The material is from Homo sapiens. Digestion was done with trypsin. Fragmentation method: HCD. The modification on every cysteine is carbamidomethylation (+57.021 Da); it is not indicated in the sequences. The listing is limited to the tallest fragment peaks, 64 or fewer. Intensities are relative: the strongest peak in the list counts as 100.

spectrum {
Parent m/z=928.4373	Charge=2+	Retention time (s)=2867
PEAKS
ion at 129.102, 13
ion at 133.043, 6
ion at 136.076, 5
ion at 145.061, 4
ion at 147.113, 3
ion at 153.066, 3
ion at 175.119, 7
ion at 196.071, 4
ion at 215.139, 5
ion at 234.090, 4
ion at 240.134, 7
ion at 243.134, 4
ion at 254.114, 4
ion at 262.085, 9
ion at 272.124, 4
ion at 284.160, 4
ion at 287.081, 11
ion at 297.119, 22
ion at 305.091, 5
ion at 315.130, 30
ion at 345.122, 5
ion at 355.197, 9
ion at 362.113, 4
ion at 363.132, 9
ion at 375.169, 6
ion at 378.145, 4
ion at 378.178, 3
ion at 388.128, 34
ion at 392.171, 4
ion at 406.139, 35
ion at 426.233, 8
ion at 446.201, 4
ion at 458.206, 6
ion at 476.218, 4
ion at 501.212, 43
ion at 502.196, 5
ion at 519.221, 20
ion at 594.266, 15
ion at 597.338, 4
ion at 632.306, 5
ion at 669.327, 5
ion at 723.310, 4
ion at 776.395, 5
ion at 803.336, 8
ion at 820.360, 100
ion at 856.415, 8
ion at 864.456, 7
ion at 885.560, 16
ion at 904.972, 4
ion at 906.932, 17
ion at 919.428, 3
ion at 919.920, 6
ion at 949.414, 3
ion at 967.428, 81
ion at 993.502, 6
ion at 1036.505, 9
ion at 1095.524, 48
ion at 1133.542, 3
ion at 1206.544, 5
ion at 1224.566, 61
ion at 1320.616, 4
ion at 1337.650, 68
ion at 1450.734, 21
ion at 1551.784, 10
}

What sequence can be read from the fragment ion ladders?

The neutral mass calculated from the precursor m/z 928.4373 and charge 2+ is 1854.860 Da.

The y-ion series, read from the C-terminus, with a start of 19.018 (water plus a proton):
y1 175.119: +156.101 = R
y3 392.171: +217.052 = a gap that could be C(+57.02) + G
y5 594.266: +202.095 = a gap that could be A + M, or T + T
y6 723.310: +129.044 = E
y7 820.360: +97.050 = P
y8 967.428: +147.068 = F
y9 1095.524: +128.096 = K
y10 1224.566: +129.042 = E
y11 1337.650: +113.084 = L/I
y12 1450.734: +113.084 = L/I
y13 1551.784: +101.050 = T
Final y -> MH+: 304.08 = an open gap

b-ion series, N-terminus onward, starting at 1.007 (a proton):
b 145.061: +144.054 = a gap that could be G + S
b 305.091: +160.030 = C(+57.02)
b 406.139: +101.048 = T
b 519.221: +113.082 = L/I
b 632.306: +113.085 = L/I
b 1036.505: +404.199 = an open gap

Sequence with mass gaps: {144.054}CTLLEKFPE{202.095}{217.052}R. Each L may be isoleucine.

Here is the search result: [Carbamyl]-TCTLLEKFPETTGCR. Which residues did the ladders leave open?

Gap 144.054 -> [Carbamyl]-T (144.053)
Gap 202.095 -> TT (202.095)
Gap 217.052 -> GC[Carbamidomethyl] (217.052)
The peptide's calculated mass is 1854.860 Da.

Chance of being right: 99%
Interpreted peaks:
- 133.043: Imm-C(cam)
- 145.061: b(1)
- 175.119: y(1)
- 215.139: TL internal
- 234.090: CT-CO internal
- 243.134: LE internal
- 262.085: CT internal
- 287.081: b(2)-H2O
- 305.091: b(2)
- 375.169: CTL internal
- 378.145: a(3)
- 388.128: b(3)-H2O
- 392.171: y(3)
- 406.139: b(3)
- 501.212: b(4)-H2O
- 519.221: b(4)
- 594.266: y(5)
- 632.306: b(5)
- 669.327: y(11)++
- 723.310: y(6)
- 776.395: y(13)++
- 803.336: y(7)-NH3
- 820.360: y(7)
- 856.415: y(14)++
- 919.428: p-H2O++
- 919.920: p-NH3++
- 949.414: y(8)-H2O
- 967.428: y(8)
- 1036.505: b(8)
- 1095.524: y(9)
- 1206.544: y(10)-H2O
- 1224.566: y(10)
- 1320.616: y(11)-NH3
- 1337.650: y(11)
- 1450.734: y(12)
- 1551.784: y(13)